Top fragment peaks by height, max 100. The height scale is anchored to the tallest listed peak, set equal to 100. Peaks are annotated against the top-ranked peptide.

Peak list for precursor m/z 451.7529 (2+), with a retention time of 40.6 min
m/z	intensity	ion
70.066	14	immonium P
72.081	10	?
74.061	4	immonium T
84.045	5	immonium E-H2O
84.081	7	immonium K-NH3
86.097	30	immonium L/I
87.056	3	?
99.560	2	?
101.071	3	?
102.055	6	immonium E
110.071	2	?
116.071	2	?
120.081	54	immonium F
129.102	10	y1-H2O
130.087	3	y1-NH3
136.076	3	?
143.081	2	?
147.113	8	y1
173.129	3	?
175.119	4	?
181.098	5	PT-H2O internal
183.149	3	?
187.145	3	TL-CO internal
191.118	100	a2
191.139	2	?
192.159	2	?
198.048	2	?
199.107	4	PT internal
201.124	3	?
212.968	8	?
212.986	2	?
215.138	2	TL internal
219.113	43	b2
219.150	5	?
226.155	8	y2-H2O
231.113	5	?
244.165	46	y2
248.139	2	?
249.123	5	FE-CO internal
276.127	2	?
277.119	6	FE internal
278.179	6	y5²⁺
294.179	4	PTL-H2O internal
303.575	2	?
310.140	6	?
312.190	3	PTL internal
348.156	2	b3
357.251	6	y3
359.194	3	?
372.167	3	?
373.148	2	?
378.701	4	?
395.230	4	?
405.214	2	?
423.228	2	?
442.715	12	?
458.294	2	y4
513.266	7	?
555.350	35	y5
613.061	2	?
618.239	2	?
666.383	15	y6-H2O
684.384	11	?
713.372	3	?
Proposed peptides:
  AFEPTLPK (confidence 0.99)
Mods: none | Chemical formula: C43H67N9O12 | Calculated mass: 901.4909 Da | Bonds covered: 6 of 7

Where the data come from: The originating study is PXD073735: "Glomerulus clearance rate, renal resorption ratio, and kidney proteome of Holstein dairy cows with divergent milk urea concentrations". Sample origin: Bos taurus. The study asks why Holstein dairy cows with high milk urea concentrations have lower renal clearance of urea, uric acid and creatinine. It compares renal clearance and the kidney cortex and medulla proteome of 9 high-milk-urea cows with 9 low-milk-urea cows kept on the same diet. Sample conditions: strain: German Holstein; material: kidney cortex and medulla; medium: total mixed ration, 15% crude protein. The digest was prepared with trypsin. MS instrument: Q Exactive HF.